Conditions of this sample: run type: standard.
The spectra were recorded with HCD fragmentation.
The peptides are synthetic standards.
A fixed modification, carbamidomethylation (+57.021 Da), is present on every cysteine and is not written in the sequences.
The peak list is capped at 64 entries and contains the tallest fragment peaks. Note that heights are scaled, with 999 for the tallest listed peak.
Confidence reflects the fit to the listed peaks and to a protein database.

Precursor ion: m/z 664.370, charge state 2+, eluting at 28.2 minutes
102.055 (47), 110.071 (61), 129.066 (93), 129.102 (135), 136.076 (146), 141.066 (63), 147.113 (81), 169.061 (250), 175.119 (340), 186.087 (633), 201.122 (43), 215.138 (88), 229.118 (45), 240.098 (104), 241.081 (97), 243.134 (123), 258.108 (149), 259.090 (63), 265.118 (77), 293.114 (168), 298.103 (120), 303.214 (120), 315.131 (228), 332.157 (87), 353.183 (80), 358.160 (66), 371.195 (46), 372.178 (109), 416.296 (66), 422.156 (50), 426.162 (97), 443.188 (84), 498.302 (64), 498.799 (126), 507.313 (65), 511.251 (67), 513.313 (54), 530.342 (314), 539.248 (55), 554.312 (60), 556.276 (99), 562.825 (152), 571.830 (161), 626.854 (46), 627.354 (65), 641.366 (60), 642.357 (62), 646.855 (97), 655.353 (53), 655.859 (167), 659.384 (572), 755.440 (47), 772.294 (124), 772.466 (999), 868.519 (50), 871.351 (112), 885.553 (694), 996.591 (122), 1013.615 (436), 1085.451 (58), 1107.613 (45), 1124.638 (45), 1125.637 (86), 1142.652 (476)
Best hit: GQEQLLENIKR (99%)
Calculated monoisotopic mass: 1326.7256 Da
Cleavages seen: 9 of 10
Stretches of unproven order: G1-Q2
Fragment matches:
- 102.06: E immonium
- 169.06: b(2)-NH3
- 175.12: y(1)
- 186.09: b(2)
- 215.14: internal LE-CO
- 240.10: internal QE-H2O
- 243.13: internal LE
- 258.11: internal QE
- 298.10: b(3)-NH3
- 303.21: y(2)
- 315.13: b(3)
- 353.18: internal EQL-H2O
- 371.20: internal EQL
- 416.30: y(3)
- 426.16: b(4)-NH3
- 443.19: b(4)
- 498.30: y(8)-H2O^2
- 498.80: y(8)-NH3^2
- 507.31: y(8)^2
- 513.31: y(4)-NH3
- 530.34: y(4)
- 539.25: b(5)-NH3
- 556.28: b(5)
- 562.83: y(9)-H2O^2
- 571.83: y(9)^2
- 626.85: y(10)-H2O^2
- 627.35: y(10)-NH3^2
- 641.37: y(5)-H2O
- 642.36: y(5)-NH3
- 655.86: prec-NH3^2
- 659.38: y(5)
- 755.44: y(6)-NH3
- 772.47: y(6)
- 868.52: y(7)-NH3
- 885.55: y(7)
- 996.59: y(8)-NH3
- 1013.62: y(8)
- 1124.64: y(9)-H2O
- 1125.64: y(9)-NH3
- 1142.65: y(9)